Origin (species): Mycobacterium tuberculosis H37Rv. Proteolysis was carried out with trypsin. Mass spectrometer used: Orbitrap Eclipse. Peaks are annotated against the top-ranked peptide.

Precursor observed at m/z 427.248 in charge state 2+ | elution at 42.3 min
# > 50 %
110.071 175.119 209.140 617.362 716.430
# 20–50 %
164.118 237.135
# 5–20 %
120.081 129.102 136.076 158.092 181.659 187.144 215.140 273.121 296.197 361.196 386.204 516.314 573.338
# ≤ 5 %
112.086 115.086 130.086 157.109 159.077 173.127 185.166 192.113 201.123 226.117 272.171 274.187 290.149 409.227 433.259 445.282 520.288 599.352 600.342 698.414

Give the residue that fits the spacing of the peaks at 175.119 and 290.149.
For a gap of 115.030, the match is aspartate (D), with residue mass 115.027.

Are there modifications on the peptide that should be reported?
None to report.

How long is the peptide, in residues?
7 residues.

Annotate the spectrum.
imm(H)	110.071
imm(R-NH3)	112.086
y1-H2O	157.109
y1-NH3	158.092
int(VT-CO)	173.127
y1	175.119
int(TL-CO)	187.144
int(VT)	201.123
a2	209.140
int(TL)	215.140
b2	237.135
y2-NH3	273.121
y2	290.149
y3-NH3	386.204
b4-H2O	433.259
y4	516.314
y5-H2O	599.352
y5-NH3	600.342
y5	617.362
y6-H2O	698.414
y6	716.430

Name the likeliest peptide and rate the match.
HVTLLDR
Probability correct: 99%

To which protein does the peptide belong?
Phenyloxazoline synthase MbtB (mbtB, P9WQ63), residues 1017 to 1023.

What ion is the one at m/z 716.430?
The peak at m/z 716.430 is assigned to y6, which represents the last 6 residues (VTLLDR), charge 1+.

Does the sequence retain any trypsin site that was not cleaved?
None were missed.